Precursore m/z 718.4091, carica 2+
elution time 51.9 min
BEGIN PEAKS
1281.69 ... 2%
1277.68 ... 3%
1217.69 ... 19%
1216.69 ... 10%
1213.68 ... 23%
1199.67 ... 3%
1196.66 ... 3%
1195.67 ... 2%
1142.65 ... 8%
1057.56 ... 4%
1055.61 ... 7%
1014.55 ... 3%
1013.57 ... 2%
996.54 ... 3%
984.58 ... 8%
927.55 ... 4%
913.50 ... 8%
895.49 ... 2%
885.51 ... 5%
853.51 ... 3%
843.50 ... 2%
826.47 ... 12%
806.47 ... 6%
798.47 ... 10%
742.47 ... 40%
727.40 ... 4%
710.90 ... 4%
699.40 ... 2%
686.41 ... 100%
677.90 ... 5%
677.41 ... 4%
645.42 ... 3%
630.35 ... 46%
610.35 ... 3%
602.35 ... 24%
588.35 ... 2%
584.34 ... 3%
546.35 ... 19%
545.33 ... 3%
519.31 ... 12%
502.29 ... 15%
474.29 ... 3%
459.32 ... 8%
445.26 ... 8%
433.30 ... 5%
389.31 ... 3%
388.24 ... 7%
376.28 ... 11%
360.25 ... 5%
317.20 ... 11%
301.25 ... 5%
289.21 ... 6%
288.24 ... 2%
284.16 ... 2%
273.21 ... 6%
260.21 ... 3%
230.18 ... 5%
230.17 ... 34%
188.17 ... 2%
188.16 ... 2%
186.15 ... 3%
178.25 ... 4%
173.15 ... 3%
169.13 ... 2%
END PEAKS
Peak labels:
m/z 376.28: y1
m/z 610.35: y3
m/z 806.47: y5
m/z 317.20: b1
m/z 388.24: b2
m/z 445.26: b3
m/z 502.29: b4
m/z 630.35: b5
m/z 727.40: b6
m/z 826.47: b7
m/z 913.50: b8
m/z 459.32: y2-CH4SO
m/z 546.35: y3-CH4SO
m/z 645.42: y4-CH4SO
m/z 742.47: y5-CH4SO
m/z 927.55: y7-CH4SO
m/z 984.58: y8-CH4SO
m/z 1055.61: y9-CH4SO
m/z 895.49: b8-H2O
m/z 996.54: b9-CH4SO
m/z 289.21: a1
m/z 360.25: a2
m/z 474.29: a4
m/z 602.35: a5
m/z 699.40: a6
m/z 798.47: a7
m/z 885.51: a8
m/z 686.41: parent-CH4SO^2+
m/z 284.16: internal PVS
m/z 230.17: intact tag
Peptide call: [TMT6plex]-SAGGQPVSM[Oxidation]K[TMT6plex]
Assignment confidence: 0.99
Modifications: a TMT 6/10/11-plex tag on the N-terminus, oxidation on M9 and a TMT 6/10/11-plex tag on K10
Formula: C55[13C]8H108N14[15N]2O19S
Monoisotopic mass: 1434.7906 Da
Bond coverage: 9 of 9
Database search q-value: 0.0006
Source protein: Tryptophanase (tnaA, Q24Q61)
Position in protein: 193-202
Organism: Desulfitobacterium hafniense
Neutral mass: 1434.804 Da
Specificity: one end was not made by the enzyme
Order taken from the database: none

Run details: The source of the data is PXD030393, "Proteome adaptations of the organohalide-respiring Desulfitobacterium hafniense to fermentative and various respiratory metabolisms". The sample derives from Desulfitobacterium hafniense DCB-2. Recorded for this sample: strain: DCB-2; material: cells; extract: OFF-Gel peptide fraction; fraction: 12. Peptides were produced with trypsin as the protease. Mass spectrometer Orbitrap Fusion Lumos, fragmentation HCD.